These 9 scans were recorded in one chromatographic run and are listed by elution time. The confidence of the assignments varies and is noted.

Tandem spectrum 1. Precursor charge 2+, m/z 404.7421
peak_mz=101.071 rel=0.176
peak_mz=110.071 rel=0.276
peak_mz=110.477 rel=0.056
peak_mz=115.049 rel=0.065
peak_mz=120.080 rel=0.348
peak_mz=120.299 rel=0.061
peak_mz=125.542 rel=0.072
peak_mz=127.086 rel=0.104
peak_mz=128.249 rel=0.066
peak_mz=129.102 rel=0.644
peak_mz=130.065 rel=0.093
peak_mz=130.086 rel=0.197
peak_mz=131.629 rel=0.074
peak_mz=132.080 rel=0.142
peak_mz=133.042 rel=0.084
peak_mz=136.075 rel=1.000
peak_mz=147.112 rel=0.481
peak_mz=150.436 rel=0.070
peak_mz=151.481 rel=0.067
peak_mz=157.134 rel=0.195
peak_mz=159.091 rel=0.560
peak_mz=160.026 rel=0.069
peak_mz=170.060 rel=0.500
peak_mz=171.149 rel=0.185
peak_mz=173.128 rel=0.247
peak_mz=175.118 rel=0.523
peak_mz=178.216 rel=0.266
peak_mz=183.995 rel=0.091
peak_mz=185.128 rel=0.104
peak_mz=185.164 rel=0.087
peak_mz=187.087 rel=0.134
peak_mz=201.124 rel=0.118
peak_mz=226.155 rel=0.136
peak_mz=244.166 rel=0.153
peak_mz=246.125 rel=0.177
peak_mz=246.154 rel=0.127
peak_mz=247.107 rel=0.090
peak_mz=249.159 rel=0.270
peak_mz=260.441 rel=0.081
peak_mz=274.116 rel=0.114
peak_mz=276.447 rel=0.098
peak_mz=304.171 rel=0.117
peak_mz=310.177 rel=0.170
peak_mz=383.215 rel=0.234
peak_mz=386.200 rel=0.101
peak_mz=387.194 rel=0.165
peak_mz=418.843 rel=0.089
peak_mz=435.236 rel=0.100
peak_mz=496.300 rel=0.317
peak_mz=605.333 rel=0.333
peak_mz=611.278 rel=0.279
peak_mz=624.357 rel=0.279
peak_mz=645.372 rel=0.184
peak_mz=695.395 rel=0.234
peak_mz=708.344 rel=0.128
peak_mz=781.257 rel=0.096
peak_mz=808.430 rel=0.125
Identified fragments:
- 175.118: y1
- 496.300: y4
- 624.357: y5
- 110.071: imm H
- 383.215: y3
- 695.395: y6
- 157.134: a2
- 101.071: imm Q
- 246.154: y2
- 304.171: y5-NH3++
- 185.128: b2
Candidate sequences:
- LAQIHAR, probability 0.98
Chemical formula: C35H61N13O9
Error: -2.3 ppm
Bond coverage: 6 of 6
Measured neutral mass: 807.470 Da

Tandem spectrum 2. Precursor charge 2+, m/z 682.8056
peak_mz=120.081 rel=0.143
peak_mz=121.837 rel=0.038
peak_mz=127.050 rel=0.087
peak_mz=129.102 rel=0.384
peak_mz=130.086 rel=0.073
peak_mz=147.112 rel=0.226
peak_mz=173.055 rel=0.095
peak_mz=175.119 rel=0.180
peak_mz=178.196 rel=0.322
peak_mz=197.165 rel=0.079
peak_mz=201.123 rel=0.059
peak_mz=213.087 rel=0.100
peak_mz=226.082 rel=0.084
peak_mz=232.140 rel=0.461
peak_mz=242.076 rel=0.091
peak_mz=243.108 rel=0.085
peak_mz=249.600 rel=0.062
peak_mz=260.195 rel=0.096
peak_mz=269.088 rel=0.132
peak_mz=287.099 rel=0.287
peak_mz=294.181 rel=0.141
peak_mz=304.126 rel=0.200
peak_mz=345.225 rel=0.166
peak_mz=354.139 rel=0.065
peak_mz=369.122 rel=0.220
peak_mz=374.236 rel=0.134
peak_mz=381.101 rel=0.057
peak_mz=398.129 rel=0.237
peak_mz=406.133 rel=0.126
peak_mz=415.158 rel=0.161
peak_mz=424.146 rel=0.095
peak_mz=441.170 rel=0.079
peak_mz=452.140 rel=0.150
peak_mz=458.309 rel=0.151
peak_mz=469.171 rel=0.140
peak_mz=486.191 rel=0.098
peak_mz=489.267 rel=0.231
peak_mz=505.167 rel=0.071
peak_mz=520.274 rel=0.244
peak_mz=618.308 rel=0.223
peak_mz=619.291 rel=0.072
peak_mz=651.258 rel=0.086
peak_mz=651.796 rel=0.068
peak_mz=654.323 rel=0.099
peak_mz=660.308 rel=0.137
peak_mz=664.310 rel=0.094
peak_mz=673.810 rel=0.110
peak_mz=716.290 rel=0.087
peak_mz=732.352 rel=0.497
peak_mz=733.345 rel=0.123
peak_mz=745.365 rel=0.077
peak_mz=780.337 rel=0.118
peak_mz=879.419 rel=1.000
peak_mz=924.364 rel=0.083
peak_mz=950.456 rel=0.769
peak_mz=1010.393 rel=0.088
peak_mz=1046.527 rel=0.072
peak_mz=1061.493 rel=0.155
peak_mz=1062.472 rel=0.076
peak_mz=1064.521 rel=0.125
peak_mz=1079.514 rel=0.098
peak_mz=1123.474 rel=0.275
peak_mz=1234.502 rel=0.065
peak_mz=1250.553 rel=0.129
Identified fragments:
- 879.419: y7
- 950.456: y8
- 732.352: y6
- 129.102: y1-H2O
- 287.099: b3
- 398.129: b4-NH3
- 489.267: y4
- 147.112: y1
- 618.308: y5
- 415.158: b4
- 1061.493: y9-NH3
- 120.081: imm F
- 469.171: b5-NH3
- 374.236: y3
- 269.088: b3-H2O
- 673.810: precursor-H2O++
- 486.191: b5
- 260.195: y2
- 173.055: b2
- 243.108: int(NQ)
- 130.086: y1-NH3
Candidate sequences:
- N[+0.9840]GNQAFNEDNLK, probability 0.98
Chemical formula: C56H85N17O23
Error: -2.8 ppm
Bond coverage: 10 of 11
Measured neutral mass: 1363.597 Da

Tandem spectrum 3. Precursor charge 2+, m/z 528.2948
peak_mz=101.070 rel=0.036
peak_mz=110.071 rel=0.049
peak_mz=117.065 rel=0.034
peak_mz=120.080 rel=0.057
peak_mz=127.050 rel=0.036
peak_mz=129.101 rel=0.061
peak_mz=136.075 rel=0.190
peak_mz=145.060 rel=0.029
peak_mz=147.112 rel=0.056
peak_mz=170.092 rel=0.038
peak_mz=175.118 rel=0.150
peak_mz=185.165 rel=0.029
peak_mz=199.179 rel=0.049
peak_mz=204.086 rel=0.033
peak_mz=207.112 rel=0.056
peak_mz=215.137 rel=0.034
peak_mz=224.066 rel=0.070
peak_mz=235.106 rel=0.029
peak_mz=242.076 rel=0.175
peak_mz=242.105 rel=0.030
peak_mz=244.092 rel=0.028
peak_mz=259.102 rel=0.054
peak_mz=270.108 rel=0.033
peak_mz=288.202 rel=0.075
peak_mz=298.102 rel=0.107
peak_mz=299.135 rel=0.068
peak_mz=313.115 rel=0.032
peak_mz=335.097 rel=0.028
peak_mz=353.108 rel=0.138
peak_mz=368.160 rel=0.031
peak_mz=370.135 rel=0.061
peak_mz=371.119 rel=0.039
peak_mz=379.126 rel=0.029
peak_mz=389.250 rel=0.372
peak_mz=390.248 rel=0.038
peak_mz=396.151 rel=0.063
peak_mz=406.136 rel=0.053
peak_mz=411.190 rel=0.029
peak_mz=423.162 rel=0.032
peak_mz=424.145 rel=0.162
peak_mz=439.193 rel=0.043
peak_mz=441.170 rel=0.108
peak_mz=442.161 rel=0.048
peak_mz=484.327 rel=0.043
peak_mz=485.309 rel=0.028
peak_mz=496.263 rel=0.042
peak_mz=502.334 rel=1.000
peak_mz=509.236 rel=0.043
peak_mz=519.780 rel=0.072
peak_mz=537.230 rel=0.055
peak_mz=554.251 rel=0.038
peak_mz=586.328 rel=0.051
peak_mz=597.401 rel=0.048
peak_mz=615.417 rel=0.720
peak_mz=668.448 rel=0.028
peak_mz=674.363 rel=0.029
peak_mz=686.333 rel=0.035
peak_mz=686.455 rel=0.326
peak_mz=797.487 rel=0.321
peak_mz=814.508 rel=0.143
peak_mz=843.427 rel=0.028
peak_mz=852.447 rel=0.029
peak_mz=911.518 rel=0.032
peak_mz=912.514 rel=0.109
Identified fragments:
- 502.334: y4
- 615.417: y5
- 389.250: y3
- 686.455: y6
- 797.487: y7-NH3
- 242.076: b3
- 424.145: b5-NH3
- 175.118: y1
- 814.508: y7
- 353.108: b4-NH3
- 441.170: b5
- 288.202: y2
- 519.780: precursor-NH3++
- 224.066: b3-H2O
- 370.135: b4
- 537.230: b6-NH3
- 597.401: y5-H2O
- 484.327: y4-H2O
- 554.251: b6
- 127.050: b2-H2O
- 101.070: imm Q
- 215.137: int(IT)
- 117.065: a2
- 313.115: int(SD[-18.0106]Q)
- 911.518: y8
- 423.162: b5-H2O
- 145.060: b2
- 485.309: y4-NH3
- 668.448: y6-H2O
Candidate sequences:
- GSD[-18.0106]QAIITLR, probability 0.75
- GS[-18.0106]DQAIITLR, probability 0.15
These differ only in where the modification sits.
Measured neutral mass: 1054.575 Da

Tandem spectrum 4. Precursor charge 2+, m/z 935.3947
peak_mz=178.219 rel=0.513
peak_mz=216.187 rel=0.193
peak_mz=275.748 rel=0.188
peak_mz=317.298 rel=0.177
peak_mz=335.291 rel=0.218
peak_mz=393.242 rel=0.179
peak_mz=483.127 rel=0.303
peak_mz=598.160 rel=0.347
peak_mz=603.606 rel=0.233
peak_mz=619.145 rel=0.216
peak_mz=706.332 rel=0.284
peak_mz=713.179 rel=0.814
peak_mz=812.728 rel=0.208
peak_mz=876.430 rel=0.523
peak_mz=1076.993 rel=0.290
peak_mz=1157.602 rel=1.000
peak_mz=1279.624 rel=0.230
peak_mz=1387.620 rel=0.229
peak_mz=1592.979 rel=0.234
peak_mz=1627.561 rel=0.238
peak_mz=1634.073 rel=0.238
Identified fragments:
- 1157.602: y11
- 713.179: b6
- 876.430: y8
- 598.160: b5
- 483.127: b4
- 706.332: y6
Candidate sequences:
- C[+39.9949]DSHDDPALGLVSGQC[+57.0215]R, probability 0.35
Measured neutral mass: 1868.775 Da

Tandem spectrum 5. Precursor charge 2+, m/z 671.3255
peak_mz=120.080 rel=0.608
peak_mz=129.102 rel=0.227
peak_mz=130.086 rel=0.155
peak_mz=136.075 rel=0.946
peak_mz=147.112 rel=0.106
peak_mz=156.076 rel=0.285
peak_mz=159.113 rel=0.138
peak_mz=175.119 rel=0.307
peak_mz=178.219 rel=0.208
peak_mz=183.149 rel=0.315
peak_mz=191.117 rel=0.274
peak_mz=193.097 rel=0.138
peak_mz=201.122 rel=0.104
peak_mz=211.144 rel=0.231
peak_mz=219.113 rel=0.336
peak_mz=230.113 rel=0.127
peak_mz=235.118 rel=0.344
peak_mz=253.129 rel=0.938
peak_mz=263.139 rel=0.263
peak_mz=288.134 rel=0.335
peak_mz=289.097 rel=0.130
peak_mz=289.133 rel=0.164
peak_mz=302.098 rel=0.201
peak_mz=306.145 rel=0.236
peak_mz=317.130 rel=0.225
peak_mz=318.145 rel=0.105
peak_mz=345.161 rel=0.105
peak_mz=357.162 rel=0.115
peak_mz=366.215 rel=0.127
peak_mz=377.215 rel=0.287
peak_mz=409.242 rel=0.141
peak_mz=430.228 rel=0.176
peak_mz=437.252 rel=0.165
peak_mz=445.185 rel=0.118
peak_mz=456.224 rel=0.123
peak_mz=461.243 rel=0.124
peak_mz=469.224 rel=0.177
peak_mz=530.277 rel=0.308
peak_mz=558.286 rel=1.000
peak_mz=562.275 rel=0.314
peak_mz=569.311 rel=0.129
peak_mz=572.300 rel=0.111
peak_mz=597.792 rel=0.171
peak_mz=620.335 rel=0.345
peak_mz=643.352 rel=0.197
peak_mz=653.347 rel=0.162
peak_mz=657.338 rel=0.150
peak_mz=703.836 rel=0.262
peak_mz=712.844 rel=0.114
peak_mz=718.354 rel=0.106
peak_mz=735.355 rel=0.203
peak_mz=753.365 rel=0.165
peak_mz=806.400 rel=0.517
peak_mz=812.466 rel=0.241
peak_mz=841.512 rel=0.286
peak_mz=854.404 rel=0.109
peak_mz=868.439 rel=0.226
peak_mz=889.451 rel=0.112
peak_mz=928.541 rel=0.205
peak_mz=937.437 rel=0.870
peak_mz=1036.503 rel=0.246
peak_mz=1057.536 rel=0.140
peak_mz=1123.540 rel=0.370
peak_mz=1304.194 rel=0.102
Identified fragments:
- 937.437: y8
- 120.080: imm F
- 806.400: y7
- 1123.540: y10
- 620.335: y5
- 219.113: b2
- 288.134: b3-H2O
- 562.275: y10++
- 175.119: y1
- 377.215: y3
- 191.117: a2
- 1036.503: y9
- 306.145: b3
- 735.355: y6
- 469.224: y8++
- 597.792: y11++
- 318.145: int(SVM)
Candidate sequences:
- FASVMADKDTTR, probability 0.99
Chemical formula: C56H92N16O20S
Error: -2.2 ppm
Bond coverage: 9 of 11
Measured neutral mass: 1340.636 Da

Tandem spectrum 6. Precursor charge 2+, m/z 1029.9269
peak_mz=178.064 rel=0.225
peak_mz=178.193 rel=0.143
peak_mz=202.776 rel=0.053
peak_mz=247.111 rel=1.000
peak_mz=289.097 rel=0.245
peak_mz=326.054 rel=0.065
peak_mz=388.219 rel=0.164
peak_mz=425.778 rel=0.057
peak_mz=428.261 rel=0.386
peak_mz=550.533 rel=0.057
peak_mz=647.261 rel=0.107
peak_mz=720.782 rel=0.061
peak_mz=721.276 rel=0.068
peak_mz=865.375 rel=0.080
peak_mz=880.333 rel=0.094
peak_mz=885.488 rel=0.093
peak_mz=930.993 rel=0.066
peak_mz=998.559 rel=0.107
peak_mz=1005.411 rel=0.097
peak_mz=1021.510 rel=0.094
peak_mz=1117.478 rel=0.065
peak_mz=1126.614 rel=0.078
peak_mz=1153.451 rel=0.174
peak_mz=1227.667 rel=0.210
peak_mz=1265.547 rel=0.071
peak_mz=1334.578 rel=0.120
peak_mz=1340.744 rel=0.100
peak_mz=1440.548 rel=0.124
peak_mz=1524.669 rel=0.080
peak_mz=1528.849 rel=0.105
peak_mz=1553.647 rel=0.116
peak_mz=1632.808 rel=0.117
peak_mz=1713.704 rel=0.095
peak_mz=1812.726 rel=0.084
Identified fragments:
- 247.111: y2
- 289.097: b2
- 1153.451: b9
- 1440.548: b12
- 1553.647: b13
- 647.261: b11-H2O++
- 1713.704: b14
- 880.333: b7
- 1812.726: b15
- 720.782: b12++
Candidate sequences:
- C[+57.0215]QPNEHNC[+57.0215]LGTELC[+57.0215]VPM, probability 0.90
Chemical formula: C82H131N25O29S4
Error: -1.7 ppm
Bond coverage: 7 of 16
Measured neutral mass: 2057.839 Da

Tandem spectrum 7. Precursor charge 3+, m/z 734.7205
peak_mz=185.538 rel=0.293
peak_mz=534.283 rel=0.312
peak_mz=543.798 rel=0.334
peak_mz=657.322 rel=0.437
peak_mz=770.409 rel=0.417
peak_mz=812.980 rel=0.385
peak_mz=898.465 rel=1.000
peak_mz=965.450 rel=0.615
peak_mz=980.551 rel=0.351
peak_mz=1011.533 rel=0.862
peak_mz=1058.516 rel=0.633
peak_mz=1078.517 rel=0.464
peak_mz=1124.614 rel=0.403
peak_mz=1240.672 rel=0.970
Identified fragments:
- 898.465: y9
- 1011.533: y10
- 965.450: b9
- 1078.517: b10
- 657.322: y6
- 770.409: y7
- 1124.614: y11
Candidate sequences:
- GHLDNISNNLLIGAIN[-17.0265]IENGK, probability 0.20
- GHLDNISNNLLIGAINIEN[-17.0265]GK, probability 0.20
These differ only in where the modification sits.
Measured neutral mass: 2201.140 Da

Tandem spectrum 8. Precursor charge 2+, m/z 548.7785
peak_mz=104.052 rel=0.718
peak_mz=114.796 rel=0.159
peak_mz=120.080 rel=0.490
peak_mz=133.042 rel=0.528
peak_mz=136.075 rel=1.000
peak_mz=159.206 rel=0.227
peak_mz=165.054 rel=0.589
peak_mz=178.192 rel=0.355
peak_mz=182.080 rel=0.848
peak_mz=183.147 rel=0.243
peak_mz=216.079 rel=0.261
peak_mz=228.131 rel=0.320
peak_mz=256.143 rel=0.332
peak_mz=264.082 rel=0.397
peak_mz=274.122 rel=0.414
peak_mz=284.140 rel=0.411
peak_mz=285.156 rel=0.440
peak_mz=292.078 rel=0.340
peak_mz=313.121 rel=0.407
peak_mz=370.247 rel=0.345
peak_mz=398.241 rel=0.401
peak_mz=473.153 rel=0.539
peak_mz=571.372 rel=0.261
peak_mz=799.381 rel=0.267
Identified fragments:
- 136.075: imm Y
- 182.080: y1
- 104.052: imm M
- 473.153: y3
- 133.042: imm C(cam)
- 285.156: b3
- 274.122: int(LC[+57.0215])
- 313.121: y2
- 398.241: b4
- 264.082: int(C[+57.0215]M-CO)
- 370.247: a4
- 292.078: int(C[+57.0215]M)
Candidate sequences:
- VANLLLC[+57.0215]MY, probability 0.99
Chemical formula: C49H81N11O13S2
Error: -2.9 ppm
Bond coverage: 5 of 8
Measured neutral mass: 1095.542 Da

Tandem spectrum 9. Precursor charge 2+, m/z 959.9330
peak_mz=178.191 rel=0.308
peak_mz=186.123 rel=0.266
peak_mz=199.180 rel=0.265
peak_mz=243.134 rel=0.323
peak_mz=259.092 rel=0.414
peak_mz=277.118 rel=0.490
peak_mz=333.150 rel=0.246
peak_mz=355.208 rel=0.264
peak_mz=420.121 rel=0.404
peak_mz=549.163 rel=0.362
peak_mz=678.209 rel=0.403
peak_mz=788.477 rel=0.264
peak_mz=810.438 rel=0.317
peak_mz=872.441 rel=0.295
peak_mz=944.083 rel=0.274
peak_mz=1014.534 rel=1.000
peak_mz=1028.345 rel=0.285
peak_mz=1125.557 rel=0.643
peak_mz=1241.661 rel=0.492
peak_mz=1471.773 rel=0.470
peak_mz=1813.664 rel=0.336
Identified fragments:
- 1014.534: y9
- 1125.557: y10-NH3
- 1241.661: y11
- 277.118: int(EF)
- 259.092: int(EE)
- 420.121: b3
- 678.209: b5
- 549.163: b4
- 810.438: y7
- 355.208: y3
Candidate sequences:
- C[+39.9949]EFEEVQGFLDQVAHK, probability 0.40
Measured neutral mass: 1917.851 Da

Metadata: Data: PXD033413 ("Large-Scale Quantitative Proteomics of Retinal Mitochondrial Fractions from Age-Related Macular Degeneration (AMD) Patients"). The biological material was derived from Homo sapiens. Conditions of this sample: material: retinal pigment epithelium, organelle-enriched fraction; clinical group: no AMD (Minnesota Grading System stage 1). Digestion: trypsin. Instrument for these spectra: Orbitrap Fusion Lumos.